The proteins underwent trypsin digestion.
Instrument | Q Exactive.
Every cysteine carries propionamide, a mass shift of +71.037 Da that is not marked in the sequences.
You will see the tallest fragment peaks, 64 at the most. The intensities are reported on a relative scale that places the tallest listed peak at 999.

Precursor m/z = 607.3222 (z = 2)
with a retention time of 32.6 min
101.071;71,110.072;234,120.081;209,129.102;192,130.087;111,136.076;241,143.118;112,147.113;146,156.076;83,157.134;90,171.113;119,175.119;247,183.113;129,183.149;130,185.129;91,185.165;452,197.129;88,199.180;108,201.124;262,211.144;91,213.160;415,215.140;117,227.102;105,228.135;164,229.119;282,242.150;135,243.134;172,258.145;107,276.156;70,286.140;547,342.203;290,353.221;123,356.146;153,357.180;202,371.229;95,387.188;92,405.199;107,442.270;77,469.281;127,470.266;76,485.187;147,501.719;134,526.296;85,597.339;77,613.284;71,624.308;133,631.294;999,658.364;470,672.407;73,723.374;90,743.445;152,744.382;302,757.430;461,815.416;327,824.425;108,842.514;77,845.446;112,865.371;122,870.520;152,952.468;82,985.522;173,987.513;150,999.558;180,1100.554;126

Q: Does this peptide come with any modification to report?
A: Negative.

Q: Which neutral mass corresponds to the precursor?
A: With 1.00728 as the proton mass, (m/z − 1.00728) × 2 = 1212.630 Da.

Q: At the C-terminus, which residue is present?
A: Residue: lysine (K).

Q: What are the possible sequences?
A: IDGLALPEEEK [0.99]

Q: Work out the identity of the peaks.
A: 147.113: y_1 +K; 276.156: y_2 +E; 405.199: y_3 +E; 631.294: y_5 +PE; 744.382: y_6 +L; 815.416: y_7 +A; 985.522: y_9 +GL; 1100.554: y_10 +D; 229.119: b_2 +ID; 286.140: b_3 +G; 470.266: b_5 +LA; 129.102: y_1-H2O; 130.087: y_1-NH3; 387.188: y_3-H2O; 613.284: y_5-H2O; 201.124: a_2; 258.145: a_3; 442.270: a_5; 242.150: int GLA; 356.146: int PEE; 357.180: int DGLA; 485.187: int PEEE

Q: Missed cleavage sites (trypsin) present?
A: There are none.

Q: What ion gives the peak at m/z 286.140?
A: The ion observed at m/z 286.140 is b_3. It represents the first 3 residues (IDG), charge 1+.

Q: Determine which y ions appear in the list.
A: y1, y2, y3, y5, y6, y7, y9 and y10.